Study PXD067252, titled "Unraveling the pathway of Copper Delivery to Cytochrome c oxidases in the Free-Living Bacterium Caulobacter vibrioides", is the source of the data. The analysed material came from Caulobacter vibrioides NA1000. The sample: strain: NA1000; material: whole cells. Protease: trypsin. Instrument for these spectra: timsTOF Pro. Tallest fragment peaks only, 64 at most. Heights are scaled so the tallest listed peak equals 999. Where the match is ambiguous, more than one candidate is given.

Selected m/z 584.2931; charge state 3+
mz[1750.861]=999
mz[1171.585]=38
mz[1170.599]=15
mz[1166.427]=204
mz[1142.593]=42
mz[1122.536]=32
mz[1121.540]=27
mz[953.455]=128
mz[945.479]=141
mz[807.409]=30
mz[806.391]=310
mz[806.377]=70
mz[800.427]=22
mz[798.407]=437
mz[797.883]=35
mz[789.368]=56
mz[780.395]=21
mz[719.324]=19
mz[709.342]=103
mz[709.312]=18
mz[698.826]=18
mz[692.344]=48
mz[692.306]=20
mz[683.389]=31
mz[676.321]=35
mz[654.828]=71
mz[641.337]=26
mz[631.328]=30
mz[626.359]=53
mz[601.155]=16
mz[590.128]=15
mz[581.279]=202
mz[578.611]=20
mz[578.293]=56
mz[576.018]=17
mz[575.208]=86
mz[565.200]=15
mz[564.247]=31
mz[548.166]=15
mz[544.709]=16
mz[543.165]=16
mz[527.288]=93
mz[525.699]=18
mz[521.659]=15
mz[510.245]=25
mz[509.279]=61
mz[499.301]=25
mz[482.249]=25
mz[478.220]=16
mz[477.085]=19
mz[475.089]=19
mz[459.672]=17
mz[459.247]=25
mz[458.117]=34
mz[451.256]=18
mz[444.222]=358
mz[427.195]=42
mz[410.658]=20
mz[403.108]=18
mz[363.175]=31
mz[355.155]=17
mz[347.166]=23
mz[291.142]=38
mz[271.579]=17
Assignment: RPTATVGDFPQHPGDR (prob. 99%)
Elemental formula: C75H115N25O24
Mass error: +1.6 ppm
Intensity explained: 75%
Backbone bonds with an ion: 11 of 15
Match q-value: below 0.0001
Protein match: Alpha-N-acetylglucosaminidase (CCNA_00574, A0A0H3C518)
Taxon: Caulobacter vibrioides
Neutral mass: 1749.857 Da
Residues the ladder does not order: P2-T3, A4-T5, G14-R16
Ion assignments: y5²⁺ 291.14, y3 347.17, internal PQH 363.18, y4-NH3 427.20, y4 444.22, a5 499.30, b5-H2O 509.28, internal FPQH 510.25, b5 527.29, y5-NH3 564.25, p-H2O³⁺ 578.29, p-NH3³⁺ 578.61, y5 581.28, b6 626.36, b7 683.39, y6-NH3 692.31, y13²⁺ 698.83, y6 709.34, b8-H2O 780.40, y7-NH3 789.37, y15²⁺ 797.88, b8 798.41, y7 806.39, b9 945.48, y8 953.46, a11 1142.59, b11 1170.60, p 1750.86